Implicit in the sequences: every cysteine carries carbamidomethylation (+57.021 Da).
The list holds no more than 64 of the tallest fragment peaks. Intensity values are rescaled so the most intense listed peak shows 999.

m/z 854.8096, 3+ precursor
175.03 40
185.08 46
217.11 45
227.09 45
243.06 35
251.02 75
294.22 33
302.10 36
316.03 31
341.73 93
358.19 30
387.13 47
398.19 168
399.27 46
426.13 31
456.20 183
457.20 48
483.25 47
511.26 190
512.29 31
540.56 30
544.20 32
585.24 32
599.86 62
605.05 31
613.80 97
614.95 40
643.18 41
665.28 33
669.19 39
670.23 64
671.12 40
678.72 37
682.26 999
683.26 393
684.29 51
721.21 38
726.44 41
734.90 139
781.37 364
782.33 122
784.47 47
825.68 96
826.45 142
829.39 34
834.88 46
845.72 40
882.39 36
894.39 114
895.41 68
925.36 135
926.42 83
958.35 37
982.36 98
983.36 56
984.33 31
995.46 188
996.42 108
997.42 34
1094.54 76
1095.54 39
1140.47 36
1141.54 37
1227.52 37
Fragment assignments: 175.03 = y1 +R | 456.20 = y4 +PAL | 585.24 = y5 +E | 682.26 = y6 +P | 341.73 = y6 2+ | 781.37 = y7 +V | 894.39 = y8 +L | 995.46 = y9 +T | 1094.54 = y10 +V | 251.02 = b2 +LH | 398.19 = b3 +F | 511.26 = b4 +I | 925.36 = b8 | 982.36 = b9 +G | 613.80 = b11 2+ +PF | 670.23 = b12 2+ +L | 734.90 = b13 2+ +E | 784.47 = b14 2+ +V | 834.88 = b15 2+ +T | 665.28 = y6-NH3 | 825.68 = b15-H2O 2+ | 882.39 = b16-H2O 2+ | 399.27 = b3 isotope | 457.20 = y4 isotope | 512.29 = b4 isotope | 683.26 = y6 isotope | 782.33 = y7 isotope | 895.41 = y8 isotope | 926.42 = b8 isotope | 983.36 = b9 isotope | 996.42 = y9 isotope | 1095.54 = y10 isotope
Best candidate: LHFIPSMVGPFLEVTLVPEPALR
Estimated confidence: 99%
Mods: none; Precursor error: -0.4 ppm; Backbone bonds with an ion: 15 of 22; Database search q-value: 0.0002; Protein: Sponge, isoform E (spg, Q9VAS8); Protein's organism: Drosophila melanogaster; Residues whose order the peaks leave open: L1-H2, P5-V8, P10-F11, P20-L22

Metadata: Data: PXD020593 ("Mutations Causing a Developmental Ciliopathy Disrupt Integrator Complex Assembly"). Species in the dataset: Drosophila melanogaster and Homo sapiens. Protease: trypsin. Instrument for these spectra: Orbitrap Fusion. Fragment m/z values are accurate only to about 0.5.